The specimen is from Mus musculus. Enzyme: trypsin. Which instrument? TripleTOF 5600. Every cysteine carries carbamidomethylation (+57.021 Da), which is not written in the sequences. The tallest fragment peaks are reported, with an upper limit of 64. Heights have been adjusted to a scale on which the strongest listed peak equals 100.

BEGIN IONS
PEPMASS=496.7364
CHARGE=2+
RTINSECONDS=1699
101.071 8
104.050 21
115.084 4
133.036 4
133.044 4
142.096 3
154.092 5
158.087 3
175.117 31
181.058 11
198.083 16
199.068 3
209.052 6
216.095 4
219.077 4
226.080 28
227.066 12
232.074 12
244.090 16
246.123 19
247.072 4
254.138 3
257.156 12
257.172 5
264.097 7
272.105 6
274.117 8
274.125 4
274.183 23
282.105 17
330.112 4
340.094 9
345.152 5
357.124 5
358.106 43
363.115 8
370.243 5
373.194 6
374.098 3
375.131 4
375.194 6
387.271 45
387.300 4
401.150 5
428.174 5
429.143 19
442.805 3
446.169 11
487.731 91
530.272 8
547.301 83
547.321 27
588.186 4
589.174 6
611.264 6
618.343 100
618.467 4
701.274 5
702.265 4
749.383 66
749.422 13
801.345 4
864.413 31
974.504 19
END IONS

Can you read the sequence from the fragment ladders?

In neutral form, the 2+ precursor at m/z 496.7364 has a mass of 991.458 Da.

Beginning at water plus a proton (19.018), read the y ions from the C-terminus:
y1 175.117: +156.099 = R
y? 547.301: +372.184 = an open gap
y? 618.343: +71.042 = A
y? 749.383: +131.040 = M
y? 864.413: +115.030 = D
Delta mass, final y ion to intact peptide (MH+): 128.05 = Q

Take a proton (1.007) as the start and read the b series from the N-terminus:
b2 244.090: +243.083 = a gap that may be D + Q, or E + N, or G + W (this step gives no order)
b3 375.131: +131.041 = M
b4 446.169: +71.038 = A

Partial sequence: QDMA[372.184]R.

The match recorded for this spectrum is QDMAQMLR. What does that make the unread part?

- QML: calculated 372.183, observed 372.184
Peptide mass: 991.458 Da (calculated).

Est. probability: 0.98
Fragment ions: 618.343 is y5; 487.731 is precursor-H2O++; 547.301 is y4; 749.383 is y6; 358.106 is b3-NH3; 175.117 is y1; 864.413 is y7; 226.080 is b2-H2O; 429.143 is b4-NH3; 244.090 is b2; 227.066 is b2-NH3; 446.169 is b4; 530.272 is y4-NH3; 101.071 is a1; 375.194 is y6++; 357.124 is b3-H2O; 247.072 is internal-DM; 216.095 is a2; 375.131 is b3